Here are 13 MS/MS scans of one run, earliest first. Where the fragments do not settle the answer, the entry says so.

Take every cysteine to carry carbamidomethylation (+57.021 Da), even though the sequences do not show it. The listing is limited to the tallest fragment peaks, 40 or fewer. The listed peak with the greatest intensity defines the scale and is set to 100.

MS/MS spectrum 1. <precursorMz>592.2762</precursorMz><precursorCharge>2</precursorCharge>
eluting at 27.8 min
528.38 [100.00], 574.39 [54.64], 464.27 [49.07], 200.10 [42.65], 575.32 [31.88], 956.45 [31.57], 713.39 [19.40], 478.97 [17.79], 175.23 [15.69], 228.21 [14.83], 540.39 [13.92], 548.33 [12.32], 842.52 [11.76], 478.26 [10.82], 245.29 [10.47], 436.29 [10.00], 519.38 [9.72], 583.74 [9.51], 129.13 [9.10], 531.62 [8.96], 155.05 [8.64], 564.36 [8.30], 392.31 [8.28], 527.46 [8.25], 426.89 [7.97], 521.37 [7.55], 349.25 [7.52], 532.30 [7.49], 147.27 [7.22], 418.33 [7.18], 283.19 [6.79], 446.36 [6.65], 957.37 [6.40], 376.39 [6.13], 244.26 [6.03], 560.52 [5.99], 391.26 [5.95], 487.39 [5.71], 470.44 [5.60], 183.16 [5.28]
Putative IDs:
1. NINQ[Deamidated]GHQSER, 0.90
2. NIN[Deamidated]QGHQSER, 0.05
The peaks do not settle the modification site.
Explained peaks (top candidate):
y1: 175.23
y3: 391.26
y4: 519.38
y6: 713.39
y7: 842.52
y8: 956.45
y8++: 478.97
b2: 228.21
b5: 528.38
a2: 200.10
y8 M+1: 957.37

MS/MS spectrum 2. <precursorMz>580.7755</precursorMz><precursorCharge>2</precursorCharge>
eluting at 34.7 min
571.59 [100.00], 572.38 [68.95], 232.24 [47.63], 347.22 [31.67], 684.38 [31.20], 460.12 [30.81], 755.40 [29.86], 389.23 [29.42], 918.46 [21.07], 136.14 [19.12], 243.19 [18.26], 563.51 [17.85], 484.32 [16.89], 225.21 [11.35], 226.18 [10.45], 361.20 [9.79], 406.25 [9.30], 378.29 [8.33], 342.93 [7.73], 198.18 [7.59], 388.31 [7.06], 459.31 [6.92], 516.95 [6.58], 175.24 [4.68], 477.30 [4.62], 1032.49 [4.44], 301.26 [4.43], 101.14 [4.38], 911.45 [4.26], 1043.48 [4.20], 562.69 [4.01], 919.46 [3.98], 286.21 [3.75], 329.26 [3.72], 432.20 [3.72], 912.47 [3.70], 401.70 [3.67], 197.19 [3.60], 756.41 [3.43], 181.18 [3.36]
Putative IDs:
1. QNYALSHN[Deamidated]GR, 0.99
Explained peaks:
y1: 175.24
y2: 232.24
y3: 347.22
y4: 484.32
y5++: 286.21
y6: 684.38
y6++: 342.93
y7: 755.40
y8: 918.46
y9: 1032.49
y9++: 516.95
b2: 243.19
b3: 406.25
b4: 477.30
y3-H2O: 329.26
b2-H2O: 225.21
b3-H2O: 388.31
b3-NH3: 389.23
b4-H2O: 459.31
b8-H2O: 911.45
a1: 101.14
a3: 378.29
y8++ or b4-NH3: 460.12
p-H2O++: 571.59
imm(Y): 136.14
y7 M+1: 756.41
y8 M+1: 919.46

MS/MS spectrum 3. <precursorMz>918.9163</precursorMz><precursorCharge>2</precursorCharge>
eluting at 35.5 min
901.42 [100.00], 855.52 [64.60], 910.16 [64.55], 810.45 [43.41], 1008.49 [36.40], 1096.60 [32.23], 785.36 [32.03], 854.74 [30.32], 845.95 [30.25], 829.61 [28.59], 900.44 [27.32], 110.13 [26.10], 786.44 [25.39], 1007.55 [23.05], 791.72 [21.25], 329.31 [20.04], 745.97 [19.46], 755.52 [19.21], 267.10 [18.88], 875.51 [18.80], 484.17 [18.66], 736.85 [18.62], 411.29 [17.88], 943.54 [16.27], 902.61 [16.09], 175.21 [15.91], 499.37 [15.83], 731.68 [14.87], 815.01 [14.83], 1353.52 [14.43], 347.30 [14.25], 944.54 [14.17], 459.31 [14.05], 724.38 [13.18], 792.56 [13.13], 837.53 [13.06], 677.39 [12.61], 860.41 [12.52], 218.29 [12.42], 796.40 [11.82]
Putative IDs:
1. [Delta:H(2)C(2)]-LRDNPQCADQEHEAK, 0.60
Explained peaks:
y2: 218.29
y3: 347.30
y4: 484.17
b3: 411.29
b9: 1096.60
b11: 1353.52
b11++: 677.39
b12++: 745.97
b13++: 810.45
b14++: 845.95
y3-H2O: 329.31
y6-NH3: 724.38
p-H2O++: 910.16
imm(H): 110.13

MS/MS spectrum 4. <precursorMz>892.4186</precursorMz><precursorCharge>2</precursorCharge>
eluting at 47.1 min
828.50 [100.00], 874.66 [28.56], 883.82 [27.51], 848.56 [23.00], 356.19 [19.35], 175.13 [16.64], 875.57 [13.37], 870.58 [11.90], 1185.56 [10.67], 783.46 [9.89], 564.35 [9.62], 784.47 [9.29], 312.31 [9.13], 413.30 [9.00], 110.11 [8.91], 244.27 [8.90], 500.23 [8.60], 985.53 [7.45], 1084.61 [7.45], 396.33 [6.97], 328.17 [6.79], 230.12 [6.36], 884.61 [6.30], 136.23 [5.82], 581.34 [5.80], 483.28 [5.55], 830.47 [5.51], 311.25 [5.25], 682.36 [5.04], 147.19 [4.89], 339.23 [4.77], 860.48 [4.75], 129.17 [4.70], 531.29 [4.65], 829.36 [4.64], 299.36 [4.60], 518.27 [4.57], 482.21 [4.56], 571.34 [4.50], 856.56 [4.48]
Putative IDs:
1. W[Dioxidation]HGSVTVDSTIQEHR, 0.45
2. W[Dioxidation]HGSVTVDSTLQEHR, 0.45
Mass alone cannot separate the I and L versions.
Explained peaks (top candidate):
y1: 175.13
y2: 312.31
y6: 783.46
y7: 870.58
y8: 985.53
y10: 1185.56
b2: 356.19
b3: 413.30
b4: 500.23
b2-NH3: 339.23
b4-H2O: 482.21
b4-NH3: 483.28
b5-H2O: 581.34
a2: 328.17
a5: 571.34
imm(H): 110.11

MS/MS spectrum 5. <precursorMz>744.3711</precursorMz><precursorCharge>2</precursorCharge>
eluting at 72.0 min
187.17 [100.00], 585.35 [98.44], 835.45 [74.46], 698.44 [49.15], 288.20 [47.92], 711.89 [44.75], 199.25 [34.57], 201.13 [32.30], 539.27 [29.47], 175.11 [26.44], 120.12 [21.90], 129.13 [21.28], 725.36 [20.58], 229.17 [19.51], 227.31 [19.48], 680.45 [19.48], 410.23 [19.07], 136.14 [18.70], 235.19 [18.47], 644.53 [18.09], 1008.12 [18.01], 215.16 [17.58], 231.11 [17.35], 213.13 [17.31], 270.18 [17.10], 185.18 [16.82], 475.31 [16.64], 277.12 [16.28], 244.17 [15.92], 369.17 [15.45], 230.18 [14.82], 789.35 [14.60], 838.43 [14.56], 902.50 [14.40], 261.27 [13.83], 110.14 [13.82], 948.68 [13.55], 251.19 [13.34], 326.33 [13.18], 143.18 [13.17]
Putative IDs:
1. DFM[Oxidation]ELHLPAELR isolated at M+1, 0.65
2. DFM[Oxidation]EIHLPAELR isolated at M+1, 0.30
Mass alone cannot separate the I and L versions.
Explained peaks (top candidate):
y1: 175.11
y2: 288.20
y5: 585.35
y6: 698.44
y7: 835.45
y8: 948.68
b3: 410.23
b4: 539.27
b6: 789.35
b7: 902.50
y2-H2O: 270.18
y6-H2O: 680.45
a2: 235.19
imm(H): 110.14
imm(F): 120.12

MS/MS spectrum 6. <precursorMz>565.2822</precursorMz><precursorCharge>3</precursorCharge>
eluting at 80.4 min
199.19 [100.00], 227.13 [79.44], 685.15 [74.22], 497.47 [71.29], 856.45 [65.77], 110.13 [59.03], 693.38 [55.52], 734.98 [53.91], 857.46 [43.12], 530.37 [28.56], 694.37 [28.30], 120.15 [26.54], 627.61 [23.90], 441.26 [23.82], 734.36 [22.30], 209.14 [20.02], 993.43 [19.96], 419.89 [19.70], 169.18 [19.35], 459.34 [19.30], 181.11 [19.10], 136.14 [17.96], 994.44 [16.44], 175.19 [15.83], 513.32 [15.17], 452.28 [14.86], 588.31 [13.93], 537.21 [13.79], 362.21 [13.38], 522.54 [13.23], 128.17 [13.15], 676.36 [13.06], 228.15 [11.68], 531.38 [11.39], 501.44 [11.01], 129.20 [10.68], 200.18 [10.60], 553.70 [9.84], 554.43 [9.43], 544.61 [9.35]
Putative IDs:
1. [Delta:H(2)C(2)]-EAVDFLHYYAGQVR, 0.85
Explained peaks:
y1: 175.19
y4: 459.34
y5: 530.37
y6: 693.38
y7: 856.45
y8: 993.43
y8++: 497.47
y9++: 553.70
y10++: 627.61
y11++: 685.15
y12++: 734.36
b2: 227.13
b4: 441.26
b5: 588.31
b7++: 419.89
b8++: 501.44
y5-NH3: 513.32
b2-H2O: 209.14
a1: 128.17
a2: 199.19
imm(H): 110.13
imm(F): 120.15
imm(Y): 136.14
y5 M+1: 531.38
y6 M+1: 694.37
y7 M+1: 857.46

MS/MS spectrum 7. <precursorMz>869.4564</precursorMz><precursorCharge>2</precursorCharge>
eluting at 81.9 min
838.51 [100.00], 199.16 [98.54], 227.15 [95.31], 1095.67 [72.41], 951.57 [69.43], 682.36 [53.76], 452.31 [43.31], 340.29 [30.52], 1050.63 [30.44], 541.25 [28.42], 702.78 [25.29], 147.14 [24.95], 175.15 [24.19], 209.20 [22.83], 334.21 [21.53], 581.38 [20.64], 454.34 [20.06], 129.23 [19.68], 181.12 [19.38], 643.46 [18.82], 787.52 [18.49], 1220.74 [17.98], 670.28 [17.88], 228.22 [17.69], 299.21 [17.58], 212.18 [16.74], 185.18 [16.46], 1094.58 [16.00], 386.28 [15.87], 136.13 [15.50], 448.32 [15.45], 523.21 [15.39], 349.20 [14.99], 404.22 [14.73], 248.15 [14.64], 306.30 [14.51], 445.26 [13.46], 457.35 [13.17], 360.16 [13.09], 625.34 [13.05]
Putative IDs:
1. [Acetyl]-ALLNSM[Oxidation]VIGVTEGFTK, 0.85
Explained peaks:
y1: 147.14
y2: 248.15
y4: 452.31
y5: 581.38
y6: 682.36
y8: 838.51
y9: 951.57
y10: 1050.63
b2: 227.15
b3: 340.29
b4: 454.34
b5: 541.25
b7: 787.52
y1-H2O: 129.23
b2-H2O: 209.20
b5-H2O: 523.21
b6-H2O: 670.28
a2: 199.16

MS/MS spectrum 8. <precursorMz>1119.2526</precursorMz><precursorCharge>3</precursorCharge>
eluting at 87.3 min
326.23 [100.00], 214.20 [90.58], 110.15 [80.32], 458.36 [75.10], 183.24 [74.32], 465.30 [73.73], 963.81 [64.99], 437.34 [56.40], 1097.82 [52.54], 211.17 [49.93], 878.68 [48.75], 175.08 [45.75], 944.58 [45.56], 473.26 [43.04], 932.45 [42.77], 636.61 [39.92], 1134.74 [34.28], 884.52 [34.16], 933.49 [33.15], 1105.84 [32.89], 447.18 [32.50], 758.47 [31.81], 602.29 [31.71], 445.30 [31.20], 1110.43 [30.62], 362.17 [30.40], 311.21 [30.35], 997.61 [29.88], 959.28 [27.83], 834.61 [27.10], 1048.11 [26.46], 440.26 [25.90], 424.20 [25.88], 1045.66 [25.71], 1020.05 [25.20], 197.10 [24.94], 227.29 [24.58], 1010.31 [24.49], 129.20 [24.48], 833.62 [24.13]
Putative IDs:
1. VNPIDFEN[Deamidated]SEGNLGLSNAVLHHLANKLPVSR, 0.35
2. VNPIDFENSEGN[Deamidated]LGLSNAVLHHLANKLPVSR, 0.25
3. VNPIDFENSEGNLGLSNAVLHHLANKLPVSR isolated at M+1, 0.25
Either deamidation, or the instrument picked a heavier isotope.
Explained peaks (top candidate):
y1: 175.08
y4: 458.36
y8: 884.52
y9: 997.61
y10: 1134.74
y11++: 636.61
y16++: 878.68
y18++: 963.81
y19++: 1020.05
y21++: 1105.84
b2: 214.20
b3: 311.21
b4: 424.20
y4-H2O: 440.26
b2-NH3: 197.10
y28-H2O+++ or y28-NH3+++: 1010.31
imm(H): 110.15

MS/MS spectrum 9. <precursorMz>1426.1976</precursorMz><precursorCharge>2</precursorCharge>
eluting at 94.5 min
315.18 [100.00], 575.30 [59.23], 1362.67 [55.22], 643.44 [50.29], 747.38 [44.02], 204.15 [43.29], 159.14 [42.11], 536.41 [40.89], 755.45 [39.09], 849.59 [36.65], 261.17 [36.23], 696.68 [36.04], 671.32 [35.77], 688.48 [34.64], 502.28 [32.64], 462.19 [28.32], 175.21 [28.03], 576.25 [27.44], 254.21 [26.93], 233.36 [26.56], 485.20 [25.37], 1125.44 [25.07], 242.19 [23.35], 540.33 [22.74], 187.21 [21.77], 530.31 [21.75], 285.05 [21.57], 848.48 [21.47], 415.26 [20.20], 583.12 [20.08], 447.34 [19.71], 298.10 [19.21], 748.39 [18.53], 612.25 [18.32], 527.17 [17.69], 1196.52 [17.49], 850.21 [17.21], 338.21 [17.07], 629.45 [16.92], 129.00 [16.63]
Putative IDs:
1. LFWQLPGVYSTAAGYAGGYTPNPTYR isolated at M+1, 0.90
Explained peaks:
y1: 175.21
y2: 338.21
y4: 536.41
y6: 747.38
y7: 848.48
y10: 1125.44
y11: 1196.52
b2: 261.17
b3: 447.34
b4: 575.30
b5: 688.48
b5-NH3: 671.32
a2: 233.36
imm(W): 159.14
b4 M+1: 576.25
y6 M+1: 748.39

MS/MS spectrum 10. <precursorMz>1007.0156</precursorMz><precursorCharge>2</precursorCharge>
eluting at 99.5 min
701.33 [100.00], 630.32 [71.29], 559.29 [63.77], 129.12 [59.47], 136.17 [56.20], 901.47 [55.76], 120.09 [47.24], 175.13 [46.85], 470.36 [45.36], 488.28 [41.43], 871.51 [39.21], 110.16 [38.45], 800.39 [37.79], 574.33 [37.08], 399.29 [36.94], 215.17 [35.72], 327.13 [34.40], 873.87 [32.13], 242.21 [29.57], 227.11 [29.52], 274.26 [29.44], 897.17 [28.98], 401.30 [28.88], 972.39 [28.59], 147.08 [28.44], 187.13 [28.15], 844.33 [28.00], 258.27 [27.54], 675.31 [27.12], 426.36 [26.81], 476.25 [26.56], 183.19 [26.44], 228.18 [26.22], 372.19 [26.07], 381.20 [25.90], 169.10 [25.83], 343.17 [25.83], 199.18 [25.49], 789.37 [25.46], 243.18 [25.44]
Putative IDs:
1. [Delta:H(2)C(2)]-FGVSAAAAVAVAAGPAEAAEEK, 0.90
Explained peaks:
y1: 147.08
y4: 476.25
y8: 844.33
y9: 901.47
y10: 972.39
b5: 488.28
b6: 559.29
b7: 630.32
b8: 701.33
b9: 800.39
b10: 871.51
y1-H2O: 129.12
b4-H2O: 399.29
imm(F): 120.09

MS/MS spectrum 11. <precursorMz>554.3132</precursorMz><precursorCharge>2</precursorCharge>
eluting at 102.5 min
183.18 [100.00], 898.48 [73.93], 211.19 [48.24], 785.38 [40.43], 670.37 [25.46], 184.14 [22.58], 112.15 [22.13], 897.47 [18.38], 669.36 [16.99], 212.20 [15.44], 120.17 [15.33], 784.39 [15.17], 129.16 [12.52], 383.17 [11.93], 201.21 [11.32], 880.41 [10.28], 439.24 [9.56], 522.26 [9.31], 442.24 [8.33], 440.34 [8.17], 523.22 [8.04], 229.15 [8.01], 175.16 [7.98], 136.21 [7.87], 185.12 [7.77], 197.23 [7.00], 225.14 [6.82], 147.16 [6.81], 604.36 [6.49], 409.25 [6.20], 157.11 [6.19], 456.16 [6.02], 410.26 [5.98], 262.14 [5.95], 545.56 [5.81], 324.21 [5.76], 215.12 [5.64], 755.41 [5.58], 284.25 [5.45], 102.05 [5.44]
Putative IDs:
1. [Delta:H(2)C(2)]-ALLDFFLSR, 0.80
Explained peaks:
y1: 175.16
y2: 262.14
y4: 522.26
y5: 669.36
y6: 784.39
y7: 897.47
b2: 211.19
b3: 324.21
b4: 439.24
y1-H2O: 157.11
y7-NH3: 880.41
a2: 183.18
imm(F): 120.17

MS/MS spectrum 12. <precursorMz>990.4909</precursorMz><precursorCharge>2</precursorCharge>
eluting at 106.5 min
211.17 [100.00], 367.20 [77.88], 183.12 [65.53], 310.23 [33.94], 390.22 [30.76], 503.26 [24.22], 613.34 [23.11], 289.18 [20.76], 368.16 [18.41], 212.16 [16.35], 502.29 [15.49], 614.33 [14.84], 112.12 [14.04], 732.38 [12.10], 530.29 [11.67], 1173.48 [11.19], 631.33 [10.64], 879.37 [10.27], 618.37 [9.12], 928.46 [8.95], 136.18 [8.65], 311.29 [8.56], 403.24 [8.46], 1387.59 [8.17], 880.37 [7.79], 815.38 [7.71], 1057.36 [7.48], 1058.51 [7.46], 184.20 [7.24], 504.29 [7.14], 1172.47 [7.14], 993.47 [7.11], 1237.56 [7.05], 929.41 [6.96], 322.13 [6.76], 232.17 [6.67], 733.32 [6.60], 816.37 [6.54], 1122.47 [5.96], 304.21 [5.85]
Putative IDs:
1. [Delta:H(2)C(2)]-LAVGYTLDELM[Oxidation]NDITGGR, 0.90
Explained peaks:
y2: 232.17
y3: 289.18
y4: 390.22
y5: 503.26
y6: 618.37
y7: 732.38
y8: 879.37
b2: 211.17
b3: 310.23
b4: 367.20
b5: 530.29
b6: 631.33
b6-H2O: 613.34
a1: 112.12
a2: 183.12
a5: 502.29
imm(Y): 136.18
b4 M+1: 368.16
y5 M+1: 504.29
y7 M+1: 733.32

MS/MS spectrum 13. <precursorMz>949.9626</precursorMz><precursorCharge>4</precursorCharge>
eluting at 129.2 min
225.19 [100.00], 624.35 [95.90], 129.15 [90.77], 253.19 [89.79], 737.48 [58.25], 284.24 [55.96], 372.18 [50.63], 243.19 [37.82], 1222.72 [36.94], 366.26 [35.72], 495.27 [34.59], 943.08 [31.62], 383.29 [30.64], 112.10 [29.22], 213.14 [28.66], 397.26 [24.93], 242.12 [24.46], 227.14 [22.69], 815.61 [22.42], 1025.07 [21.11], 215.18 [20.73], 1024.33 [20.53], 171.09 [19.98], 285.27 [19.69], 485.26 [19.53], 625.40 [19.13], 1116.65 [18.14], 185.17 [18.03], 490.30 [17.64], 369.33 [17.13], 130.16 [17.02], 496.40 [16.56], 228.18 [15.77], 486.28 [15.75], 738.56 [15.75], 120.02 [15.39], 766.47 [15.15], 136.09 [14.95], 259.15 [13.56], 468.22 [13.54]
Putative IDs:
1. [Delta:H(2)C(2)]-LIIEELLEDGSDPDALYTIEHHLSADDFETLEK, 0.40
Explained peaks:
y4: 490.30
y6: 766.47
y16++: 943.08
y17++: 1024.33
y19++: 1116.65
y21++: 1222.72
y21+++: 815.61
b2: 253.19
b3: 366.26
b4: 495.27
b5: 624.35
b6: 737.48
b6++: 369.33
y1-H2O: 129.15
y2-NH3: 259.15
y3-NH3: 372.18
a1: 112.10
a2: 225.19
imm(F): 120.02
imm(Y): 136.09
b5 M+1: 625.40
b6 M+1: 738.56

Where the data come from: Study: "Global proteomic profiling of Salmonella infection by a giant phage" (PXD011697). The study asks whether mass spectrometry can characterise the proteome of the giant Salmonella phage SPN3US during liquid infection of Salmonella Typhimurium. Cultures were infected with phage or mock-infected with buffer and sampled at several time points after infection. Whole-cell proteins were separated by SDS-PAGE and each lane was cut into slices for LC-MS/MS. The sample: organism: Salmonella enterica serovar Typhimurium; material: cells; medium: M9CA medium with glucose. The digest was prepared with trypsin. Mass spectrometer used: Orbitrap Fusion Lumos. Fragment tolerance: 0.5 m/z.